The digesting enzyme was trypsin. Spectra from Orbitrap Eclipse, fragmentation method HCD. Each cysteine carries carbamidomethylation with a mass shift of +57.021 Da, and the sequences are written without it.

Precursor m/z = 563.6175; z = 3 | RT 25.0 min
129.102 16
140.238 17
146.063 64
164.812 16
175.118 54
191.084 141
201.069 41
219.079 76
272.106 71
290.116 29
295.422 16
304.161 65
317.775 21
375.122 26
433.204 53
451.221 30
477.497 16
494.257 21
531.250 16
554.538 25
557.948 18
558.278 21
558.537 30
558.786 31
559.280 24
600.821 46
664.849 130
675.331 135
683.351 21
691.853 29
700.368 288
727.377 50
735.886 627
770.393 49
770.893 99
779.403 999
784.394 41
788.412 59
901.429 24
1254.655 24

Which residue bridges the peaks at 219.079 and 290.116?
Delta = 71.037; match: alanine (A) (residue mass 71.037).

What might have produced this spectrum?
* MSAAQRQQLLEEER - 99%

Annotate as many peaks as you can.
y1 at 175.118; a2 at 191.084; b2-H2O at 201.069; b2 at 219.079; b3-H2O at 272.106; b3 at 290.116; y2 at 304.161; y3 at 433.204; b8(2+) at 451.221; y9(2+) at 600.821; y10(2+) at 664.849; y5 at 675.331; y11-NH3(2+) at 691.853; y11(2+) at 700.368; y12-NH3(2+) at 727.377; y12(2+) at 735.886; y13-NH3(2+) at 770.893; y13(2+) at 779.403; y6 at 788.412; b8 at 901.429